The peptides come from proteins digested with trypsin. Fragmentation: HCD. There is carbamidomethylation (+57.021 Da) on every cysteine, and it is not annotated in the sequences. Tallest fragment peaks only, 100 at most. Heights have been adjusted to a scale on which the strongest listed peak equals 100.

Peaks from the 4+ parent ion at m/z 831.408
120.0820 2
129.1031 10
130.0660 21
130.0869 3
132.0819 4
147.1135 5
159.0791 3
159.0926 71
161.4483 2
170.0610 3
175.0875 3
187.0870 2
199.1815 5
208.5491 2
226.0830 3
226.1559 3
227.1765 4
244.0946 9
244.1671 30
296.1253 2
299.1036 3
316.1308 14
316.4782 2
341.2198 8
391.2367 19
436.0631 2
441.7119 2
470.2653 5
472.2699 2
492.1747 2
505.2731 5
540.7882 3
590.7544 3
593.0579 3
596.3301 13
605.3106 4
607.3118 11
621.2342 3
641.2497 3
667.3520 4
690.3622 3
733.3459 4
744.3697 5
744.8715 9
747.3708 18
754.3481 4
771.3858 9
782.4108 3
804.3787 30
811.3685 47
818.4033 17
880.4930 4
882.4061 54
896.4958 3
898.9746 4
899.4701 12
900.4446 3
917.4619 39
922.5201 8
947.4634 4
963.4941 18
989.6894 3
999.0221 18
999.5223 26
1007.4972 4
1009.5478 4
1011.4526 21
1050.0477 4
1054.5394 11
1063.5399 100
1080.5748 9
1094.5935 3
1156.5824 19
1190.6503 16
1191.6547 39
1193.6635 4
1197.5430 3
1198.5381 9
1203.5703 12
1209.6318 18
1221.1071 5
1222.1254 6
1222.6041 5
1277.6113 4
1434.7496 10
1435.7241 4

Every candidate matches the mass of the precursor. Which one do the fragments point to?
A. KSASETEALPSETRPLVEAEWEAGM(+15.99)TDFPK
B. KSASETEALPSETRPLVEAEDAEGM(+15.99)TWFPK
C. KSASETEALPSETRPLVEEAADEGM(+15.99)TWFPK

Answer: A
Compare the matched b and y ions: 22 for A, 19 for B and 18 for C.

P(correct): 99%
Peak identities: y1 (147.1135); y2 (244.1671); y3 (391.2367); y5 (607.3118); y6 (754.3481); y7 (811.3685); y8 (882.4061); y8^2+ (441.7119); y9 (1011.4526); y10 (1197.5430); y21^2+ (1203.5703); b7 (733.3459); b8 (804.3787); b9 (917.4619); b14^2+ (744.3697); b17^2+ (898.9746); b18^2+ (963.4941); b19^2+ (999.0221); b20^2+ (1063.5399); b21^2+ (1156.5824); b21^3+ (771.3858); b22^2+ (1221.1071); y1-H2O (129.1031); y1-NH3 (130.0869); y2-H2O (226.1559); y7-CH4SO (747.3708); y8-CH4SO (818.4033); y10-NH3^2+ (590.7544); b9-NH3 (900.4446); b20-H2O^2+ (1054.5394); SA internal (159.0791); EW internal (316.1308); immonium F (120.0820); immonium W (159.0926); b14^2+ isotope (744.8715); b19^2+ isotope (999.5223)